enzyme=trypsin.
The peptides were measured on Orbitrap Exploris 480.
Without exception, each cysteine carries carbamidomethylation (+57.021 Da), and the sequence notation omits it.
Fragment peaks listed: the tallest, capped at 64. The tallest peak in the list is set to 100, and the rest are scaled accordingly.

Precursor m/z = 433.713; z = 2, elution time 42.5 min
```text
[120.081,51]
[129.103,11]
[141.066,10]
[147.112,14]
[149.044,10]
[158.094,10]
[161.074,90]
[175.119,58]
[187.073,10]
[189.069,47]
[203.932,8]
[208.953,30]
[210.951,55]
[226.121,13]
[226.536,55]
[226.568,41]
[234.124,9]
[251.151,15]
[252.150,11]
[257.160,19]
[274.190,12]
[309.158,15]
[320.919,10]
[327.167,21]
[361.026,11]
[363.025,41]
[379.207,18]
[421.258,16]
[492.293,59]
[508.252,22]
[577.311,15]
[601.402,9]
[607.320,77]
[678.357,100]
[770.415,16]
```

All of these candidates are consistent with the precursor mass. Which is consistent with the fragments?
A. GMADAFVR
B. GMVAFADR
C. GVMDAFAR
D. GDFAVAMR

Candidate A, GMADAFVR. In terms of matched b and y ions, the counts are 7 for A, 4 for B, 1 for C and 1 for D.

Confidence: 0.99
Fragment assignments: 120.081: imm F, 158.094: y1-NH3, 161.074: a2, 175.119: y1, 187.073: internal AD, 189.069: b2, 257.160: y2-NH3, 274.190: y2, 421.258: y3, 492.293: y4, 607.320: y5, 678.357: y6